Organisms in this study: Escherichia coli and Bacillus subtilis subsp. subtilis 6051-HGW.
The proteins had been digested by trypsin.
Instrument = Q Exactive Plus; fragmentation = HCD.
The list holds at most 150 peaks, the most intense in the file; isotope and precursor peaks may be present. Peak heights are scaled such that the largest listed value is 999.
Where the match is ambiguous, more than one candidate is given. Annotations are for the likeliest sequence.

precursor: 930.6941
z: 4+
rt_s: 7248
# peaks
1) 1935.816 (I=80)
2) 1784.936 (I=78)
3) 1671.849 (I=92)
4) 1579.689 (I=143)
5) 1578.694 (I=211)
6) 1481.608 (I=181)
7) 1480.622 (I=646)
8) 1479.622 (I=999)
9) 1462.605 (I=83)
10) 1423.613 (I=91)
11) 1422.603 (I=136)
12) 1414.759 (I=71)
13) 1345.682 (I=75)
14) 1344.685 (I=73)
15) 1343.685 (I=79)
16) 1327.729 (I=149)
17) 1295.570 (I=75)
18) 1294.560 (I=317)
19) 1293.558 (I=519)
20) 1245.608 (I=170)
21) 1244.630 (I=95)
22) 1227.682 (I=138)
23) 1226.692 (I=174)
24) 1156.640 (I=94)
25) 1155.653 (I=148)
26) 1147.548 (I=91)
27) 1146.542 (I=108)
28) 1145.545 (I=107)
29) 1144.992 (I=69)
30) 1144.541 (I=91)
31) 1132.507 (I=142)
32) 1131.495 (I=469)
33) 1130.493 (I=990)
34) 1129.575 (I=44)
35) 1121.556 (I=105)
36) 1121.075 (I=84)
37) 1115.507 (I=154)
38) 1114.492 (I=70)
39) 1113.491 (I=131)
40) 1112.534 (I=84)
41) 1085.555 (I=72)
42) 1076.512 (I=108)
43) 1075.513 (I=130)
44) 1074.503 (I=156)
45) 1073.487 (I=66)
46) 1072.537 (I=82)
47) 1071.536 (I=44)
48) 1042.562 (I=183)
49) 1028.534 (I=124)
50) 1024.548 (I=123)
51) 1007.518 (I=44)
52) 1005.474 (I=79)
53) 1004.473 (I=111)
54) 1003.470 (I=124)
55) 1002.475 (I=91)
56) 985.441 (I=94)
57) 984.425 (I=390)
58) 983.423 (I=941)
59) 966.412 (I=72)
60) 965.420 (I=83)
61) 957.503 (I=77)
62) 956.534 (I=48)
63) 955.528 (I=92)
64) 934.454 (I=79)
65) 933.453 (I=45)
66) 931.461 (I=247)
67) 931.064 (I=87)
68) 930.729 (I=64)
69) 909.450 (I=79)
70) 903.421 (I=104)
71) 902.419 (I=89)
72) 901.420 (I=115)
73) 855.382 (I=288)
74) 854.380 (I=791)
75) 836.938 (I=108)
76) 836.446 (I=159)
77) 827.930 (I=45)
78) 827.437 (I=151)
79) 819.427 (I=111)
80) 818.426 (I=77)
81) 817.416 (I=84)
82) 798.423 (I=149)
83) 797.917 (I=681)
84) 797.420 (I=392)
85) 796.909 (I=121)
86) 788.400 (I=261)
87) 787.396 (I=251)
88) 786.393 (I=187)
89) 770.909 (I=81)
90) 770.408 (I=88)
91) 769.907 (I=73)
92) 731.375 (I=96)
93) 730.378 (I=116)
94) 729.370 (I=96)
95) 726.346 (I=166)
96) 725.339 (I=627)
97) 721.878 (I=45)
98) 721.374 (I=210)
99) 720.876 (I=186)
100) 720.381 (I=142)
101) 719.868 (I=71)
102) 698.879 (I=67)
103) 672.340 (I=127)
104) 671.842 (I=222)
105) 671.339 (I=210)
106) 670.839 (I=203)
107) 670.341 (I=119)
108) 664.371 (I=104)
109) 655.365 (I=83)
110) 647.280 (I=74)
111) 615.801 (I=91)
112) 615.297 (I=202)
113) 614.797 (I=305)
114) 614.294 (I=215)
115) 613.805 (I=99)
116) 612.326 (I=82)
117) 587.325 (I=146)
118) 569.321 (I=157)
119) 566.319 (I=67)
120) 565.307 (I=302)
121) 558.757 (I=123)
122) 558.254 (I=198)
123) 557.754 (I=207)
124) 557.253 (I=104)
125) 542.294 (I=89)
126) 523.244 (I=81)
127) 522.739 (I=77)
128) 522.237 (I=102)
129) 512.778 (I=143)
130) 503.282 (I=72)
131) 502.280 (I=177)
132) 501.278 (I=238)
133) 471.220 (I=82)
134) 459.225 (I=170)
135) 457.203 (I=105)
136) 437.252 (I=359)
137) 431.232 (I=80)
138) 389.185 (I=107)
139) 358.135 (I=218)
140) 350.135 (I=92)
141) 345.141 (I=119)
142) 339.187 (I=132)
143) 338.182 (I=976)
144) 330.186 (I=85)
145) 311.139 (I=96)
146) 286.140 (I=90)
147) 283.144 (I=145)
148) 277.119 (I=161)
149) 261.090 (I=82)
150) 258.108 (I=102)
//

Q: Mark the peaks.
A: y(2) +YR at 338.182, y(3) +V at 437.252, y(4) +Q at 565.307, y(5) +C[Carbamidomethyl] at 725.339, y(6) +E at 854.380, y(7) +E at 983.423, y(8) +F at 1130.493, y(9) +Y at 1293.558, y(9)++ at 647.280, y(10) +E at 1422.603, y(11) +G at 1479.622, y(12) +V at 1578.694, y(15) +NDQ at 1935.816, b(3) +VVM at 330.186, b(4) +E at 459.225, b(5) +K at 587.325, b(9) at 955.528, b(10) +S at 1042.562, b(11) +L at 1155.653, b(12) +A at 1226.692, b(13) +T at 1327.729, b(13)++ at 664.371, b(14) +S at 1414.759, b(16) +QE at 1671.849, b(16)++ at 836.446, b(17) +I at 1784.936, b(19)++ +ND at 1007.518, b(20)++ +Q at 1071.536, b(21)++ +V at 1121.075, y(7)-H2O at 965.420, y(7)-NH3 at 966.412, y(11)-NH3 at 1462.605, y(18)-NH3++ at 1144.992, b(5)-H2O at 569.321, b(10)-H2O at 1024.548, b(10)-H2O++ at 512.778, b(13)-H2O++ at 655.365, b(14)-H2O++ at 698.879, b(16)-H2O++ at 827.437, a(4) at 431.232, QE internal at 258.108, ME internal at 261.090, FE internal at 277.119, YF-CO internal at 283.144, VGE internal at 286.140, YF internal at 311.139, SQE internal at 345.141, GEY internal at 350.135, NDQ internal at 358.135, MEK internal at 389.185, NDQV internal at 457.203, INDQ internal at 471.220, y(2) isotope at 339.187, y(5) isotope at 726.346, y(6) isotope at 855.382, b(9) isotope at 956.534, y(7) isotope at 984.425, y(8) isotope at 1131.495, y(8) 2nd isotope at 1132.507, y(9) isotope at 1294.560, y(9) 2nd isotope at 1295.570, y(10) isotope at 1423.613, y(11) isotope at 1480.622, y(12) isotope at 1579.689

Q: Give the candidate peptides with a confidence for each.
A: VVMEKPLGTSLATSQEINDQVGEYFEEC[Carbamidomethyl]QVYR
Posterior probability: 0.99

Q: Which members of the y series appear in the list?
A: y2, y3, y4, y5, y6, y7, y8, y9, y10, y11, y12 and y15.